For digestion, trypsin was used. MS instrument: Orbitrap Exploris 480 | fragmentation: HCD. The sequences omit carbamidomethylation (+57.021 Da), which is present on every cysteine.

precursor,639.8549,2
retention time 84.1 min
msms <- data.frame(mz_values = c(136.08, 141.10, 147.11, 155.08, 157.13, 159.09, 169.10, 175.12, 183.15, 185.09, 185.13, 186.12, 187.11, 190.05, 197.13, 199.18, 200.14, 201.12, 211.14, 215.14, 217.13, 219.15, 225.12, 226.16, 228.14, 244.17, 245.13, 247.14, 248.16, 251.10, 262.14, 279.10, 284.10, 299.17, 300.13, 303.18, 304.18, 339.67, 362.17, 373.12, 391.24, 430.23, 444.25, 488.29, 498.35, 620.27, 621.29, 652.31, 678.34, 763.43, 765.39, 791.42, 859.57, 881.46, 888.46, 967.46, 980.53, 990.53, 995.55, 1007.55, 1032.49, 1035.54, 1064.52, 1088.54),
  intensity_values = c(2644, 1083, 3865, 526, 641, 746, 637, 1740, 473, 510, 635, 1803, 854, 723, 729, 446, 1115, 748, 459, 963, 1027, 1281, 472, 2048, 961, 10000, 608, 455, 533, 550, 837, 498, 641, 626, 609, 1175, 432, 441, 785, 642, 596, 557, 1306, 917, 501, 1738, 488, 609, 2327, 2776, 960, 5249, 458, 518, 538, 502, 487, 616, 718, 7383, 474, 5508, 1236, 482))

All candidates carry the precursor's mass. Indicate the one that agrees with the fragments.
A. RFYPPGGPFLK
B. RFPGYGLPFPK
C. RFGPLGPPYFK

Candidate B, RFPGYGLPFPK. Counting the matched b and y ions gives 2 for A, 8 for B and 2 for C.

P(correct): 99%
Identified fragments: {"147.11": "y(1)", "244.17": "y(2)", "488.29": "y(4)", "304.18": "b(2)", "678.34": "b(6)", "339.67": "b(6)++", "791.42": "b(7)", "1035.54": "b(9)", "226.16": "y(2)-H2O", "763.43": "a(7)", "1007.55": "a(9)", "136.08": "Y immonium"}